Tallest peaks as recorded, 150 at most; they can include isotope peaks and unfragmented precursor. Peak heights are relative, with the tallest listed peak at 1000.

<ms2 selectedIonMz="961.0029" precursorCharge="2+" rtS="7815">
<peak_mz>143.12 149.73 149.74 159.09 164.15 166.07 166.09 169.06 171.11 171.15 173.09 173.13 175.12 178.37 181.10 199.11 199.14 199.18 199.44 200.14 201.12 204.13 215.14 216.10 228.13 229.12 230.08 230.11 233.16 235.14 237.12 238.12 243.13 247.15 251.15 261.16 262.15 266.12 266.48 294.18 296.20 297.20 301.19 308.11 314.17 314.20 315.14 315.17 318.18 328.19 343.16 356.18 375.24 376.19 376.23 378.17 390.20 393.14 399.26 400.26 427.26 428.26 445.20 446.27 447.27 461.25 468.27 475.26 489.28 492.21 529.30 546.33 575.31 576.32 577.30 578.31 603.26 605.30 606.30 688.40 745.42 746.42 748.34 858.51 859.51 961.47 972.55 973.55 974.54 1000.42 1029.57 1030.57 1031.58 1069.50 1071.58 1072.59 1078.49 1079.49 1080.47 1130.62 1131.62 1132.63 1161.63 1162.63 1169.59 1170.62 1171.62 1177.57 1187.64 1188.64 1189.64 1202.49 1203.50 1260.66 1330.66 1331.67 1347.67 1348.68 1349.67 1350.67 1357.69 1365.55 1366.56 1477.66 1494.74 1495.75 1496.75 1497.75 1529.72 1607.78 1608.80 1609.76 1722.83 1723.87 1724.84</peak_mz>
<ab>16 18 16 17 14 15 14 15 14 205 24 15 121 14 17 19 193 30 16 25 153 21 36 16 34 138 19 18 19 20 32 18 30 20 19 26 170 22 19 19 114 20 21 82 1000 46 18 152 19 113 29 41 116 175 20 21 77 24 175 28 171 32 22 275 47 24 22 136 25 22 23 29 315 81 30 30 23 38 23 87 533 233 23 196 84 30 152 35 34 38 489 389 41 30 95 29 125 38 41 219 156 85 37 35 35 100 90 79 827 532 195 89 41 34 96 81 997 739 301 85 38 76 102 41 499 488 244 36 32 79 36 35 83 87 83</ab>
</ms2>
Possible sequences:
* VVDLFC[Carbamidomethyl]GTGNLGIEALSR [90%]
Modified residues: carbamidomethylation on C6
Formula: C83H137N23O27S
Monoisotopic mass: 1919.9775 Da
Precursor error: +7.2 ppm
Observed mass: 1919.991 Da
Explained peaks:
b3	314.17
y13	1347.67
y12	1187.64
y13 isotope	1348.68
y7	745.42
y12 isotope	1188.64
y14	1494.74
y10	1029.57
y14 isotope	1495.75
y10 isotope	1030.57
y5	575.31
y13 2nd isotope	1349.67
y4	446.27
y14 2nd isotope	1496.75
y7 isotope	746.42
y11	1130.62
a2	171.15
y8	858.51
y12 2nd isotope	1189.64
b2	199.14
internal DLF	376.19
a4	399.26
b4	427.26
y2	262.15
y11 isotope	1131.62
internal LS	201.12
y9	972.55
b3 isotope	315.17
internal DL	229.12
internal VDLF	475.26
y1	175.12
y3	375.24
internal VDL	328.19
y12-NH3	1170.62
y12-NH3 isotope	1171.62
y6	688.40
y11 2nd isotope	1132.63
y8 isotope	859.51
internal FC[Carbamidomethyl]	308.11
y5 isotope	576.32
y4 isotope	447.27
y10 2nd isotope	1031.58
internal IE-CO	215.14
y14 3rd isotope	1497.75
y9 isotope	973.55
internal NL	228.13
b15-NH3	1529.72
y4-H2O	428.26
internal IE	243.13
a4 isotope	400.26
internal LF	261.16
internal NL-CO	200.14
internal LF-CO	233.16
internal GTG	216.10
internal LG-CO	143.12
internal LS-CO	173.13
internal LG	171.11

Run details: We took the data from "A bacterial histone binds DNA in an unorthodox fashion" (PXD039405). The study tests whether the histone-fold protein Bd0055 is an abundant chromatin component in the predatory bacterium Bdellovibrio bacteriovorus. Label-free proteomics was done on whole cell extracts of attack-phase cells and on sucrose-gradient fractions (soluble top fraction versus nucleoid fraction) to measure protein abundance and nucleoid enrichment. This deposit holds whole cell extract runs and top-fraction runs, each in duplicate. The sample: organism: Bdellovibrio bacteriovorus; material: cells; extract: whole cell extract; method: Q Exactive, HCD, 120 min gradient. Protease: trypsin. Fragmentation method: HCD.